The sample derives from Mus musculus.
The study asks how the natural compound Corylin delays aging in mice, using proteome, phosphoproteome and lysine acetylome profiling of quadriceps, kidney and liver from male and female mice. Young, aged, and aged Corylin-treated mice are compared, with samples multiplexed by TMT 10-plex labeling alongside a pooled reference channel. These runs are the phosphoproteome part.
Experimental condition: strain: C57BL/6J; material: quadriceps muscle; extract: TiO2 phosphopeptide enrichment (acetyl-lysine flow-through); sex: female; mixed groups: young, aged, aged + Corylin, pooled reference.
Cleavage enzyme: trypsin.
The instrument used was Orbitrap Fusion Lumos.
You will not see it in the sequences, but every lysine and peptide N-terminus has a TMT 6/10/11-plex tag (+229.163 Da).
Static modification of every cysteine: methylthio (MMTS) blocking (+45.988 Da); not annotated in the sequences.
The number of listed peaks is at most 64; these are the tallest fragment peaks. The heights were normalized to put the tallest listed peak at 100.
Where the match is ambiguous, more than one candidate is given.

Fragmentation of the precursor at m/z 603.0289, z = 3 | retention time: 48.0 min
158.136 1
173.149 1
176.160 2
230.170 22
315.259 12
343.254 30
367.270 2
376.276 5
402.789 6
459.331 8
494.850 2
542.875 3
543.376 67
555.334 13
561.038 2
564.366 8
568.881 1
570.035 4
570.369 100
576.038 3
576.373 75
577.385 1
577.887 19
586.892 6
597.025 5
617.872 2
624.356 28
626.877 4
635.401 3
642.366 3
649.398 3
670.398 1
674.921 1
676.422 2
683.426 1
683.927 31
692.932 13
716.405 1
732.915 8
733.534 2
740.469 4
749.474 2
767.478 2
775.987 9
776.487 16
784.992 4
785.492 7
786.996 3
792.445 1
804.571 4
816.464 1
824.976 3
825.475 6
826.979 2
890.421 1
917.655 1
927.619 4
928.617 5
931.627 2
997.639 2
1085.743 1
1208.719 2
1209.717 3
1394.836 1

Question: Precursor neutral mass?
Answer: 1806.065 Da [(m/z − 1.00728) × 3].

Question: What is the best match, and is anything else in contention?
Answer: LPDS[+79.9663]PALAKK [high]

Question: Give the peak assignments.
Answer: y(1) 376.276, y(2) 733.534, y(2) 2+ 367.270, y(3) 804.571, y(3) 2+ 402.789, y(4) 917.655, y(4) 2+ 459.331, y(5) 2+ 494.850, y(6) 1085.743, y(6) 2+ 543.376, y(7) 2+ 626.877, y(9) 2+ 732.915, b(1) 343.254, b(3) 555.334, b(6) 890.421, b(9) 2+ 716.405, y(7)-H3PO4 2+ 577.887, y(7)-H2O 2+ 617.872, y(8)-H3PO4 2+ 635.401, y(9)-H3PO4 2+ 683.927, b(4)-H3PO4 624.356, b(6)-H3PO4 792.445, a(1) 315.259, precursor-H3PO4 3+ 570.369, precursor-H2O 3+ 597.025, intact tag 230.170

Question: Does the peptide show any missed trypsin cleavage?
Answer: The enzyme failed to cut after K9, giving a count of 1.

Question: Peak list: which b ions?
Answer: b1, b3, b6 and b9.

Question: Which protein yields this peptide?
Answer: Stromal interaction molecule 1 (Stim1, P70302), residues 572 to 581.